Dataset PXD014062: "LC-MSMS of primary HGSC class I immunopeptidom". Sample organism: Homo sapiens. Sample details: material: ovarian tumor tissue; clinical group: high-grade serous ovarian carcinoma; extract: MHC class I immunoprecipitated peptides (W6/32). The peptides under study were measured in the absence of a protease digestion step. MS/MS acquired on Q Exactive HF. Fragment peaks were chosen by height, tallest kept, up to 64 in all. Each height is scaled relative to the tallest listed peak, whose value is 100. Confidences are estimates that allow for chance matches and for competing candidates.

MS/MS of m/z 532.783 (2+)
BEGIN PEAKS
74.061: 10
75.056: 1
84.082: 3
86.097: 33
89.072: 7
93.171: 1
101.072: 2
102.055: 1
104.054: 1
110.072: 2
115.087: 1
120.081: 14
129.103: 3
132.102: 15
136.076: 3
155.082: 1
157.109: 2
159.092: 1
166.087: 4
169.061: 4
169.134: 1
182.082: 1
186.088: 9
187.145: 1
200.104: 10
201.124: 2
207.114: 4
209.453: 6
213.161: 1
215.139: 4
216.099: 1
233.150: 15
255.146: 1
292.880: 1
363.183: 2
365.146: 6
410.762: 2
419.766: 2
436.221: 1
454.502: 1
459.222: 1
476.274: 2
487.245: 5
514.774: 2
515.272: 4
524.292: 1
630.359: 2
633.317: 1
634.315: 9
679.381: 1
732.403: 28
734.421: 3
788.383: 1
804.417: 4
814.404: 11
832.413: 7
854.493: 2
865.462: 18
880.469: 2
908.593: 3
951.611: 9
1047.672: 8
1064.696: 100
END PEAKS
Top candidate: AQMRFPTTL [almost certain, 99%]
PTMs: none | Elemental formula: C47H77N13O13S | Monoisotopic mass: 1063.5485 Da | Explained intensity: 40% | Backbone bonds with an ion: 6 of 8 | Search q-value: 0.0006 | From protein: Nuclear pore complex protein Nup155 (NUP155, O75694) | Residues whose order the peaks leave open: A1-Q2, P6-T7
Ion assignments:
BEGIN PEAKS
74.061: 10 "immonium T"
75.056: 1 "?"
84.082: 3 "?"
86.097: 33 "immonium L/I"
89.072: 7 "?"
93.171: 1 "?"
101.072: 2 "immonium Q"
102.055: 1 "?"
104.054: 1 "immonium M"
110.072: 2 "?"
115.087: 1 "?"
120.081: 14 "immonium F"
129.103: 3 "?"
132.102: 15 "y1"
136.076: 3 "?"
155.082: 1 "?"
157.109: 2 "?"
159.092: 1 "?"
166.087: 4 "?"
169.061: 4 "?"
169.134: 1 "?"
182.082: 1 "?"
186.088: 9 "?"
187.145: 1 "?"
200.104: 10 "b2"
201.124: 2 "?"
207.114: 4 "?"
209.453: 6 "?"
213.161: 1 "?"
215.139: 4 "y2-H2O"
216.099: 1 "?"
233.150: 15 "y2"
255.146: 1 "?"
292.880: 1 "?"
363.183: 2 "?"
365.146: 6 "?"
410.762: 2 "?"
419.766: 2 "?"
436.221: 1 "?"
454.502: 1 "?"
459.222: 1 "?"
476.274: 2 "?"
487.245: 5 "b4"
514.774: 2 "?"
515.272: 4 "?"
524.292: 1 "?"
630.359: 2 "?"
633.317: 1 "?"
634.315: 9 "b5"
679.381: 1 "?"
732.403: 28 "?"
734.421: 3 "y6"
788.383: 1 "?"
804.417: 4 "a7"
814.404: 11 "b7-H2O"
832.413: 7 "b7"
854.493: 2 "?"
865.462: 18 "y7"
880.469: 2 "?"
908.593: 3 "?"
951.611: 9 "?"
1047.672: 8 "?"
1064.696: 100 "?"
END PEAKS